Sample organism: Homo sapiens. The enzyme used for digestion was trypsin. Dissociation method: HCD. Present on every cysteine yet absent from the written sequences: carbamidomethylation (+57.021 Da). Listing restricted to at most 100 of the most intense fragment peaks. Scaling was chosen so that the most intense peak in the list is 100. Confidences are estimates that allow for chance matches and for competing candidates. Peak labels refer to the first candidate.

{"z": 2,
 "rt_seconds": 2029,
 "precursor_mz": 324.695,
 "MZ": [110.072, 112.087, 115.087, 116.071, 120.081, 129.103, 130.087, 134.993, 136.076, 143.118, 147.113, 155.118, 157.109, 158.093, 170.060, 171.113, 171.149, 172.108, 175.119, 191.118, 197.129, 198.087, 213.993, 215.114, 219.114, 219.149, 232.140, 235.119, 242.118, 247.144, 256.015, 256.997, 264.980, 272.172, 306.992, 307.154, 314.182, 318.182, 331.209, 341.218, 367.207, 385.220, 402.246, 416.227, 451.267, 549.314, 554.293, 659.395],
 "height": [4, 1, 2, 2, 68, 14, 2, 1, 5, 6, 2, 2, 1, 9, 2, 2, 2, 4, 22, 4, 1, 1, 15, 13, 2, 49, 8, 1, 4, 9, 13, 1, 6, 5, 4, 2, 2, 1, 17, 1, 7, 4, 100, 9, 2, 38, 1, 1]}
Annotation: 175.119 y1, 232.140 y2, 331.209 y3, 402.246 y4, 549.314 y5, 247.144 b2, 318.182 b3, 157.109 y1-H2O, 158.093 y1-NH3, 215.114 y2-NH3, 314.182 y3-NH3, 385.220 y4-NH3, 219.149 a2, 143.118 int(AV-CO), 171.113 int(AV), 191.118 int(FA-CO), 219.114 int(FA), 112.087 immonium R-NH3, 120.081 immonium F
Top candidate: VFAVGR
Estimated confidence: 0.98
PTMs: none | Share of listed intensity explained: 76% | Neutral mass: 647.375 Da | Residues the ladder does not order: none